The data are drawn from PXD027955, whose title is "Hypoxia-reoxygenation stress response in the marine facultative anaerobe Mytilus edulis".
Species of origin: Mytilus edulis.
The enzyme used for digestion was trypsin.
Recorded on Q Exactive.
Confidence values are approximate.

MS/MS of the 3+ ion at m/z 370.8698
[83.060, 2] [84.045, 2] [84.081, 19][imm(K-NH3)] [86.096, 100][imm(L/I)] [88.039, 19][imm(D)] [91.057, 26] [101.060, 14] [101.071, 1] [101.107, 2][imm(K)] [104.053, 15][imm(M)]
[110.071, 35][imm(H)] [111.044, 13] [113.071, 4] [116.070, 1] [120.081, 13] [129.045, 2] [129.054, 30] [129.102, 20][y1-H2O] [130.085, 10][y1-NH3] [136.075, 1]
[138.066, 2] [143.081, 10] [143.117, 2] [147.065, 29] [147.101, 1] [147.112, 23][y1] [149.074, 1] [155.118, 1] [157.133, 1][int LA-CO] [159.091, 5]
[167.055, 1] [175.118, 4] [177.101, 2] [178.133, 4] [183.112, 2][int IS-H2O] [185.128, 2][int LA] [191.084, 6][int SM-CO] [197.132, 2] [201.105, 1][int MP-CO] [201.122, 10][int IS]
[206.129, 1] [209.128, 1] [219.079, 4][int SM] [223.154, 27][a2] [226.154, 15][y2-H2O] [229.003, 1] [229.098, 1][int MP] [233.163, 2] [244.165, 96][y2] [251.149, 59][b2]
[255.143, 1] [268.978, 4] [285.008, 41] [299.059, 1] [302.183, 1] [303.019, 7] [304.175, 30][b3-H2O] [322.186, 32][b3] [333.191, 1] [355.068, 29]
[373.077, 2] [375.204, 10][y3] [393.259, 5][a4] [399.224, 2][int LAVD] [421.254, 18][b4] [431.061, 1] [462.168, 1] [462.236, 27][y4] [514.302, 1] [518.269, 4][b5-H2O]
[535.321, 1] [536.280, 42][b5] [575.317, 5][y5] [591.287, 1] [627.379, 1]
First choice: HLAVDISMPK - 99%
Chemical formula: C49H83N13O14S
Error: -2.5 ppm
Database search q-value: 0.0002
Species: Mytilus edulis
Measured neutral mass: 1109.588 Da